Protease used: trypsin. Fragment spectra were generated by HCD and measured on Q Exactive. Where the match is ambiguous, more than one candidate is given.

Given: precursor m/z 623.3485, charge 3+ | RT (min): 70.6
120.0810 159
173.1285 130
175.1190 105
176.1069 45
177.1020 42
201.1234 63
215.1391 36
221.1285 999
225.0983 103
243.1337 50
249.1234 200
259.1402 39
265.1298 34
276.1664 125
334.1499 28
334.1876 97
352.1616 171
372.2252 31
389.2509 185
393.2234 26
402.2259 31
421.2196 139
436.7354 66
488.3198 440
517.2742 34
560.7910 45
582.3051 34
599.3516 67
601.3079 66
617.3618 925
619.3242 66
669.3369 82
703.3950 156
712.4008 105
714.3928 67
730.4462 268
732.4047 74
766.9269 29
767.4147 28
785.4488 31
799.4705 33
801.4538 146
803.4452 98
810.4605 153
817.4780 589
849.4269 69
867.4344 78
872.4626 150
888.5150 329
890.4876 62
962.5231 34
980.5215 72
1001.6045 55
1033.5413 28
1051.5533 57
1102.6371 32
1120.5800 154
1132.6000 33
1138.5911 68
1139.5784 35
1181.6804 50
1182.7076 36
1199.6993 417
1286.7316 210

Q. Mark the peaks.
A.
175.1190,y1
276.1664,y2
389.2509,y3
488.3198,y4
617.3618,y5
730.4462,y6
817.4780,y7
888.5150,y8
1001.6045,y9
1102.6371,y10
1199.6993,y11
1286.7316,y12
712.4008,y13^2+
810.4605,y15^2+
249.1234,b2
582.3051,b5
669.3369,b6
867.4344,b8
980.5215,b9
1051.5533,b10
1138.5911,b11
259.1402,y2-NH3
372.2252,y3-NH3
599.3516,y5-H2O
799.4705,y7-H2O
1181.6804,y11-H2O
703.3950,y13-H2O^2+
801.4538,y15-H2O^2+
849.4269,b8-H2O
1033.5413,b10-H2O
517.2742,b10-H2O^2+
1120.5800,b11-H2O
560.7910,b11-H2O^2+
221.1285,a2
173.1285,internal SI-CO
201.1234,internal SI
215.1391,internal TL
225.0983,internal HS
243.1337,internal IE
334.1876,internal PVH
421.2196,internal PVHS
619.3242,internal PVHSPT
120.0810,imm(F)

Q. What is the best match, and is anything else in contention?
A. TFPVHSPTLASIEVLTR 0.99